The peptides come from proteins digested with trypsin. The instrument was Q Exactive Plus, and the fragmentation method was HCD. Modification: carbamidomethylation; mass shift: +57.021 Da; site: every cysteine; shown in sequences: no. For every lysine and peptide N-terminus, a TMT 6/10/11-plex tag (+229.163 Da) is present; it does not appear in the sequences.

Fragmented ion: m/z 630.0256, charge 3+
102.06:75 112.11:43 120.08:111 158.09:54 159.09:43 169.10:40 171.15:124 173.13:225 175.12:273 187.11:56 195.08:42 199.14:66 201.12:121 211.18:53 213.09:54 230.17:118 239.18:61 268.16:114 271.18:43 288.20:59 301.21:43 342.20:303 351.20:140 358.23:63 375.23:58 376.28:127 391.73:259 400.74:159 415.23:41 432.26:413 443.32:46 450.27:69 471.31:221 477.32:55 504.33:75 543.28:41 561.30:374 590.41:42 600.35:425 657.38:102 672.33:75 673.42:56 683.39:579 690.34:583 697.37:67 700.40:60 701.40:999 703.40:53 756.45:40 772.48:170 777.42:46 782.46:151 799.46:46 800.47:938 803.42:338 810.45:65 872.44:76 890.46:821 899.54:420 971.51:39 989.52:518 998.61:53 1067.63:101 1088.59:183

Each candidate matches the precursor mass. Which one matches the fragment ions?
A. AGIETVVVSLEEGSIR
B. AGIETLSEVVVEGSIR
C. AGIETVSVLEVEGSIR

A
Series b and y, matched ions: 18 for A, 10 for B and 12 for C.

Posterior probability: 99%
Ion assignments:
701.40: b5+
800.47: b6+
890.46: y8+
690.34: y6+
683.39: b5-H2O+
989.52: y9+
600.35: b4+
899.54: b7+
432.26: y4+
561.30: y5+
803.42: y7+
175.12: y1+
173.13: TV-CO internal
471.31: b3+
1088.59: y10+
772.48: a6+
782.46: b6-H2O+
171.15: VV-CO internal
201.12: TV internal
230.17: tag ion
1067.63: b9-H2O+
872.44: y8-H2O+
102.06: imm. E
672.33: y6-H2O+
199.14: VV internal
358.23: b2+
288.20: y2+
375.23: y3+
187.11: VS internal
158.09: y1-NH3+
998.61: b8+
443.32: a3+
301.21: b1+
271.18: y2-NH3+
415.23: y4-NH3+
169.10: VS-H2O internal
971.51: y9-H2O+